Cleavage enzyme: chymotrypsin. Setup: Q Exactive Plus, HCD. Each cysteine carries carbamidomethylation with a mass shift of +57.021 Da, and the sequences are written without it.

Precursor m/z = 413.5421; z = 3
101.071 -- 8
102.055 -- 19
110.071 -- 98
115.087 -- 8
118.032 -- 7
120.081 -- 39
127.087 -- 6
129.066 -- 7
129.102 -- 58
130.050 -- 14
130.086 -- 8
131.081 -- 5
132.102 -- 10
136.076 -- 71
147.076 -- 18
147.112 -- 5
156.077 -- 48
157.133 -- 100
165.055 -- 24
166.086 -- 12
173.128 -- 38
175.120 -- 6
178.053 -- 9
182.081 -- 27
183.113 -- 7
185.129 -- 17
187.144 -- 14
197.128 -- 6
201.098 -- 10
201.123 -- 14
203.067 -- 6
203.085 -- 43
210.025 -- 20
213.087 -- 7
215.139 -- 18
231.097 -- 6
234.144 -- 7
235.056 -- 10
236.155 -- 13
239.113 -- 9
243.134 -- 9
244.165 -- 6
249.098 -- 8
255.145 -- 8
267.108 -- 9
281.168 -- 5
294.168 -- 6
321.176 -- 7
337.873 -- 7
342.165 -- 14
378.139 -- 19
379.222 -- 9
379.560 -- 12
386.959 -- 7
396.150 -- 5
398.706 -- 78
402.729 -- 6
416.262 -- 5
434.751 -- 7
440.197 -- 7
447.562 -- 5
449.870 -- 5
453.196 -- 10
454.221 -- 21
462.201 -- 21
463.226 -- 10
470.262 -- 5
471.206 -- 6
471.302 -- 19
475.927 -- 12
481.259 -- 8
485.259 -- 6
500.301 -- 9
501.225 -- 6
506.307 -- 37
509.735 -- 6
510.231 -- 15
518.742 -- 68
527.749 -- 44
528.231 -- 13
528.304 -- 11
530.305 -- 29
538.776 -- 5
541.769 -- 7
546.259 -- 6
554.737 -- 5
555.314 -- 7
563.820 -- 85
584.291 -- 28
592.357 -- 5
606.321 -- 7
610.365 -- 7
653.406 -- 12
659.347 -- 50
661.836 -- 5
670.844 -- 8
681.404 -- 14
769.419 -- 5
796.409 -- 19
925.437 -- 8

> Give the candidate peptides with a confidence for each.
ALEEHENQRL - 99%

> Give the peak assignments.
Q immonium = 101.071, E immonium = 102.055, H immonium = 110.071, y1 = 132.102, a2 = 157.133, b2 = 185.129, y5-18(2+) = 321.176, internal-EEH-18 = 378.139, internal-EEH = 396.150, y6(2+) = 398.706, y3 = 416.262, y7-18(2+) = 454.221, y7(2+) = 463.226, y8-18(2+) = 518.742, y8(2+) = 527.749, y4 = 530.305, y9(2+) = 584.291, y5 = 659.347, y6 = 796.409

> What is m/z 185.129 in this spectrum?
Assignment for m/z 185.129: b2, i.e. the first 2 residues (AL), charge 1+.

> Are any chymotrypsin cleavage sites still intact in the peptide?
1 left uncut: after L2.

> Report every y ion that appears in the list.
y1, y3, y4, y5, y6, y7, y8 and y9.

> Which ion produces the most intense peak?
m/z 157.133 is due to a2, that is, the first 2 residues (AL), charge 1+, minus CO.